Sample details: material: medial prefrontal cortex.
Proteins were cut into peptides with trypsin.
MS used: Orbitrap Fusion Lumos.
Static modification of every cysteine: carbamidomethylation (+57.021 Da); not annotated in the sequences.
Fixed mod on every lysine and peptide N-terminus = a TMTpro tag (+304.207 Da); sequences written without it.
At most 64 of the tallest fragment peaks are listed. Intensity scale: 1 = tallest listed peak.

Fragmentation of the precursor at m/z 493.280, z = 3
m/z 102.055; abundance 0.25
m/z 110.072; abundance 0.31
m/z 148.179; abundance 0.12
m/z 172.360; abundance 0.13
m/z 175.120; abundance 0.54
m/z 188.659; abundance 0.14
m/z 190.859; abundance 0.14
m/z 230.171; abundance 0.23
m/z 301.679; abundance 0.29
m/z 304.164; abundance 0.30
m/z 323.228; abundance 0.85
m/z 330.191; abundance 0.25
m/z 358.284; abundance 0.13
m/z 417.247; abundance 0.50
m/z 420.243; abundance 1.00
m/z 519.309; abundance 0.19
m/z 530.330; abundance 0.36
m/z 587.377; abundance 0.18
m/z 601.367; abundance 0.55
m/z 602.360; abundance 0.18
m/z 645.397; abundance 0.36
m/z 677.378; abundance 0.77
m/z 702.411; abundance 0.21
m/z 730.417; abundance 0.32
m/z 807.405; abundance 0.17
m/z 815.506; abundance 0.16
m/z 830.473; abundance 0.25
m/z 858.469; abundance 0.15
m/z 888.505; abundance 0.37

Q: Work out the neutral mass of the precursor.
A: Using (m/z − 1.00728) × 3, the mass is 1476.818 Da.

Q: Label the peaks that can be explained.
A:
mz,ion
175.12,y1 +R
304.16,y2 +E
417.25,y3 +L
530.33,y4 +L
601.37,y5 +A
730.42,y6 +E
858.47,y8 +GA
420.24,b1 +D
519.31,b2 +V
677.38,b4 +TG
102.06,Imm-E

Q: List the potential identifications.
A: DVTGAEALLER [99%]

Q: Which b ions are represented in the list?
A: b1, b2 and b4.

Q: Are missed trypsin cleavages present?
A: None.

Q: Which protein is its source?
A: Spectrin alpha chain, non-erythrocytic 1 (Sptan1, P16546), residues 1370 to 1380.